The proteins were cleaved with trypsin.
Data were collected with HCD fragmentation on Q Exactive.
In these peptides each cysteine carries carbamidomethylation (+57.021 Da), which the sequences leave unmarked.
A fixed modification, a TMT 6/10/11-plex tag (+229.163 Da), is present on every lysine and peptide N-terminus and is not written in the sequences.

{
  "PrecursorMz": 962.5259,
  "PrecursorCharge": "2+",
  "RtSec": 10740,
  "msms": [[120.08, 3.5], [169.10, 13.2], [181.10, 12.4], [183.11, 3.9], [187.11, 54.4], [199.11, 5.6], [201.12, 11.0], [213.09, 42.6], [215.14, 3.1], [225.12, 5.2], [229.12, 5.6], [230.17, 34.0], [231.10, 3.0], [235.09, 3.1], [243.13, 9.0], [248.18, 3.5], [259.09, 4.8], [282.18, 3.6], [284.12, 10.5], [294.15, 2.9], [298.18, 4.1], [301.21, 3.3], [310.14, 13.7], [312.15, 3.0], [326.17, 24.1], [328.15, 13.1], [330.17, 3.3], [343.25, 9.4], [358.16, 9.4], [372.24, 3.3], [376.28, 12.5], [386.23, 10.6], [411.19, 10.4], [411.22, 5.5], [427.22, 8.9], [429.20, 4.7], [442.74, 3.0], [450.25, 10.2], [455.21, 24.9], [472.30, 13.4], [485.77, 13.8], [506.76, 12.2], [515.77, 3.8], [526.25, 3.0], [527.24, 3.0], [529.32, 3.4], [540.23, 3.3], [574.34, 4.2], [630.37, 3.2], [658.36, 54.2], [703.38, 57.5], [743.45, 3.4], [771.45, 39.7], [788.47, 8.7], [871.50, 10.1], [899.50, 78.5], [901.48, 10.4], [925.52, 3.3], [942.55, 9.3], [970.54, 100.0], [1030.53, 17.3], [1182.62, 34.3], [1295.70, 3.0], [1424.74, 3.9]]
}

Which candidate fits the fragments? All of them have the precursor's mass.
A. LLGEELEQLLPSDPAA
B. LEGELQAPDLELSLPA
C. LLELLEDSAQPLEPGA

LEGELQAPDLELSLPA, labeled B.

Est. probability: 99%
Annotated peaks:
m/z 169.10: y2-H2O
m/z 183.11: internal-LS-H2O
m/z 187.11: y2
m/z 201.12: internal-LS
m/z 213.09: internal-PD
m/z 215.14: internal-EL-CO
m/z 225.12: internal-EL-H2O
m/z 229.12: internal-DL
m/z 230.17: cleaved tag
m/z 243.13: internal-EL
m/z 282.18: y3-H2O
m/z 284.12: internal-APD
m/z 298.18: internal-SLP
m/z 312.15: internal-ELS-H2O
m/z 326.17: internal-PDL
m/z 330.17: internal-ELS
m/z 343.25: b1
m/z 358.16: internal-DLE
m/z 429.20: internal-EGEL
m/z 455.21: internal-PDLE
m/z 472.30: b2
m/z 529.32: b3
m/z 630.37: a4
m/z 658.36: b4
m/z 743.45: a5
m/z 771.45: b5
m/z 871.50: a6
m/z 899.50: b6
m/z 942.55: a7
m/z 970.54: b7
m/z 1182.62: b9
m/z 1295.70: b10
m/z 1424.74: b11